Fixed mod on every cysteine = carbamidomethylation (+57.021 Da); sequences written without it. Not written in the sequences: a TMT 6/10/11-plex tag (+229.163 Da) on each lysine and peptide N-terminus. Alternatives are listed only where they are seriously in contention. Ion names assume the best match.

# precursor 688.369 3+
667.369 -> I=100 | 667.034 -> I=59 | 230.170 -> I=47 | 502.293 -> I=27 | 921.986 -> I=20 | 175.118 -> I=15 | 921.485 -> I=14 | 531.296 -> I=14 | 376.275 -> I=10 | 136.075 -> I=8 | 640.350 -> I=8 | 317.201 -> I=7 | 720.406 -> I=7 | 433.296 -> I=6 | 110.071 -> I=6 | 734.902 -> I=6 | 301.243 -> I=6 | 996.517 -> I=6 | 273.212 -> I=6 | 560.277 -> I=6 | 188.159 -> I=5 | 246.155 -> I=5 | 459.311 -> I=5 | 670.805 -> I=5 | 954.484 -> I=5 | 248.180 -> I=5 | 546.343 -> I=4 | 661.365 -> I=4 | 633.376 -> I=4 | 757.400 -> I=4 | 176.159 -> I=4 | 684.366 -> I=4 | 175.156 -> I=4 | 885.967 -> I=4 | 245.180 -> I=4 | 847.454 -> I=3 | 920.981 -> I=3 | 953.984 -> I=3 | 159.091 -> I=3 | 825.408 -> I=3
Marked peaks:
376.275 → y1
317.201 → b1
531.296 → b3
502.293 → b5^2+
640.350 → b7^2+
459.311 → y2-CH4SO
546.343 → y3-CH4SO
633.376 → y4-CH4SO
720.406 → y5-CH4SO
996.517 → y7-CH4SO
667.034 → parent-CH4SO^3+
230.170 → whole tag
667.369 → parent-CH4SO^3+ 13C
Peptide call: SVDKDFESSSM[+15.9949]K
Chance of being right: 90%
Close rivals: none
Chemical formula: C80[13C]12H150N17[15N]3O30S
Calculated monoisotopic mass: 2062.0861 Da
Explained intensity: 65%
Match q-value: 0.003
Protein match: E3 ubiquitin-protein ligase RBBP6 (Rbbp6, P97868)
Residues whose order the peaks leave open: V2-D3, K4-D5, F6-E7, S8-M11

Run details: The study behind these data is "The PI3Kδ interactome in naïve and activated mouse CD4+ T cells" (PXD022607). Sample source (organism): Mus musculus. Experimental condition: material: CD4+ T cell blasts; extract: streptavidin affinity purification; mixed: p110δ-AviTag vs control pull-down, unstimulated vs TCR-stimulated. The sample was digested using trypsin. The fragmentation method was HCD, and the measurements were made on Q Exactive Plus.